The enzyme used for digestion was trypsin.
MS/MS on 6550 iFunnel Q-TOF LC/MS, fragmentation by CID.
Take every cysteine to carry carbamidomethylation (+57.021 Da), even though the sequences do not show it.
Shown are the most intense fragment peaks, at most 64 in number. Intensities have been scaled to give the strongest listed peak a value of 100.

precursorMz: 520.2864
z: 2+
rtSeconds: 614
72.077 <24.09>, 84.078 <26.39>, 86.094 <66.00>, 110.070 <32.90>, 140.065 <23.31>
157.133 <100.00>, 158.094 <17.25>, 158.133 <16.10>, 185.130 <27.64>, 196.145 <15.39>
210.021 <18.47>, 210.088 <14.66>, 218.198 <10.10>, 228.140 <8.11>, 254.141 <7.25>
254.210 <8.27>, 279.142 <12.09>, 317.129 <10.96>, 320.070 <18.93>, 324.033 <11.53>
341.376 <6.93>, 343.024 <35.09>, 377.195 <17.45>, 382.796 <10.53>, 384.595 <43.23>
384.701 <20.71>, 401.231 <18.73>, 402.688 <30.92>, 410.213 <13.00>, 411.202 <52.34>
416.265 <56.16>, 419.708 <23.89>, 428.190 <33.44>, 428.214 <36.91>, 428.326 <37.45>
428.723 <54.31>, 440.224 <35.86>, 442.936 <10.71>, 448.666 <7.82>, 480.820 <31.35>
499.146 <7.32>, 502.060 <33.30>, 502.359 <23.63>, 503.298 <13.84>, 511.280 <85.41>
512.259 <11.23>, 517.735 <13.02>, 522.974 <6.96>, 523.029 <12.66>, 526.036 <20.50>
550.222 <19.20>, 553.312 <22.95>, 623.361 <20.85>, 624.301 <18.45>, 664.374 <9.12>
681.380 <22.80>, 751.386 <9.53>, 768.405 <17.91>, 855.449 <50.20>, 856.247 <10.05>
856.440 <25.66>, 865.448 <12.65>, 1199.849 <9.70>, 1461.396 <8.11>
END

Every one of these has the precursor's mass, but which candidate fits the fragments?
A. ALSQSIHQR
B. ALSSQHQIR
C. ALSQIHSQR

Result: B, ALSSQHQIR.

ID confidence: 0.99
Annotation: 86.094: immonium L/I, 110.070: immonium H, 157.133: a2, 158.094: y1-17, 185.130: b2, 416.265: y3, 419.708: y7-17^2, 511.280: p-18^2, 553.312: y4, 624.301: b6, 681.380: y5, 751.386: y6-17, 768.405: y6, 855.449: y7, 865.448: b8